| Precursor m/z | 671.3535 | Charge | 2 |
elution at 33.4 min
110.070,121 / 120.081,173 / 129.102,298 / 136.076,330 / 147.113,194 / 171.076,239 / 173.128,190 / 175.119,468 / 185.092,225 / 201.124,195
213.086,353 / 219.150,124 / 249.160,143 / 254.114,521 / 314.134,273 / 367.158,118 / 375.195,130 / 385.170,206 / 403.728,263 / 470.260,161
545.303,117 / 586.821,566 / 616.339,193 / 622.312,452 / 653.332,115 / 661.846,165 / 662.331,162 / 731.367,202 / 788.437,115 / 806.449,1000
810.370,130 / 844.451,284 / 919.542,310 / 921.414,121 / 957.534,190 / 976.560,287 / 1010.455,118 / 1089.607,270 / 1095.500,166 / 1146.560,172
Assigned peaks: [(129.102, "y1-18"), (147.113, "y1"), (185.092, "a2"), (213.086, "b2"), (314.134, "b3"), (367.158, "b4-18"), (375.195, "y3"), (385.170, "b4"), (470.260, "int(LDLQ)"), (616.339, "y5"), (731.367, "y6"), (844.451, "y7"), (957.534, "y8")]
Proposed sequence: PDTALLDLQNNK - very high, 99%
Molecular formula: C57H96N16O21
Matched intensity: 29%
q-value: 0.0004
Taxon: Bos taurus
Neutral mass: 1340.692 Da
Termini: one end was not made by the enzyme
Order not shown by the fragments: P1-D2, L8-Q9

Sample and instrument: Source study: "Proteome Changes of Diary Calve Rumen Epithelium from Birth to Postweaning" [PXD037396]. Source organism: Bos taurus. Sample details: strain: Holstein; material: rumen epithelium. Digestion protease: trypsin. Spectra were acquired by HCD fragmentation; the instrument was Q Exactive HF.